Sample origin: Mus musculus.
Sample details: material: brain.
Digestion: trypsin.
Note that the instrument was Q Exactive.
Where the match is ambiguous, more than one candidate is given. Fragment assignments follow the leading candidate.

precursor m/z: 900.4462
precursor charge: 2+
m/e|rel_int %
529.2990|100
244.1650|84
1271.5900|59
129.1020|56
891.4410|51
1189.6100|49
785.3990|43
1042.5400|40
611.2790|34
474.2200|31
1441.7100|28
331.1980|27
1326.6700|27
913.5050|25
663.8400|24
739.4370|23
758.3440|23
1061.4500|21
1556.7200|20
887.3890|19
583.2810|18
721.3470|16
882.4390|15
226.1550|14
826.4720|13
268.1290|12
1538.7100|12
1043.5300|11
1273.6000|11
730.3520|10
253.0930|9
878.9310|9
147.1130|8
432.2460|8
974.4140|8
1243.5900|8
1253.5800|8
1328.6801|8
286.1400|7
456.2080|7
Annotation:
147.1130,y1
244.1650,y2
331.1980,y3
432.2460,y4
529.2990,y5
739.4370,y7
826.4720,y8
913.5050,y9
1042.5400,y10
1189.6100,y11
1326.6700,y12
663.8400,y12++
1441.7100,y13
721.3470,y13++
785.3990,y14++
474.2200,b4
611.2790,b5
758.3440,b6
887.3890,b7
974.4140,b8
1061.4500,b9
1271.5900,b11
1556.7200,b14
129.1020,y1-H2O
226.1550,y2-H2O
456.2080,b4-H2O
1253.5800,b11-H2O
1538.7100,b14-H2O
583.2810,a5
730.3520,a6
1243.5900,a11
891.4410,precursor-H2O++
253.0930,int N[Deamidated]H
268.1290,int PTS-H2O
286.1400,int PTS
Proposed peptides: {"TEKN[Deamidated]HFESSPLPTSPK": 0.99}
Calculated monoisotopic mass: 1798.8737 Da
Error: +2.3 ppm
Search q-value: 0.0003
Source protein: Potassium voltage-gated channel subfamily B member 1 (Kcnb1, Q03717)
Position in protein: 791-806
Organism: Mus musculus
Measured neutral mass: 1798.878 Da
Stretches of unproven order: T1-E2, P10-L11